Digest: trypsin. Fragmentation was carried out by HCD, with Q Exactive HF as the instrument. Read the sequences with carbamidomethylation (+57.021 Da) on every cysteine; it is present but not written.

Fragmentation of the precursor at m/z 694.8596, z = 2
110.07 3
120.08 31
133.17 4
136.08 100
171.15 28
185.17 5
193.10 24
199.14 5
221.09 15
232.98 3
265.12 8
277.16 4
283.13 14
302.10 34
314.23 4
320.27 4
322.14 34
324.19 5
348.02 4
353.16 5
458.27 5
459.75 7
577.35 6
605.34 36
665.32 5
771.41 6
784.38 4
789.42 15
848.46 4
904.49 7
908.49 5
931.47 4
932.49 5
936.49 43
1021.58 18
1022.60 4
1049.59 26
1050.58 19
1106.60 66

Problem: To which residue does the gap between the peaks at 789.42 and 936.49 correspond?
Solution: The two peaks differ by 147.07; this matches phenylalanine (F), residue mass 147.07.

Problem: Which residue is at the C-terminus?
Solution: Threonine (T)

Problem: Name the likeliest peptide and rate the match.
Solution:
- RSTIFPSFIGYT (confidence 0.99)

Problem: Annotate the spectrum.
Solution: 136.08 imm Y | 1106.60 b10 | 936.49 b8 | 605.34 b5 | 322.14 y3-H2O | 120.08 imm F | 1049.59 b9 | 193.10 internal GY-CO | 1021.58 a9 | 221.09 internal GY | 789.42 b7 | 283.13 y2 | 265.12 y2-H2O | 459.75 b8-H2O++ | 771.41 b7-H2O | 577.35 a5 | 665.32 internal PSFIGY | 908.49 a8 | 458.27 b4 | 931.47 y8 | 784.38 y7

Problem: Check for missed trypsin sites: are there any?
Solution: Yes; the enzyme missed 1, after R1.

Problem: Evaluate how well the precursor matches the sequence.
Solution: The calculated value is m/z 694.8641, and the resulting error is -6.4 ppm.

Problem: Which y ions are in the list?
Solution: y2, y7 and y8.

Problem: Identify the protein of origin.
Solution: Small ribosomal subunit protein uS19 (rpsS, A0A3S6QTC0, Liquorilactobacillus nagelii), residues 37 to 48; the same sequence is also encoded elsewhere (other genes: 1).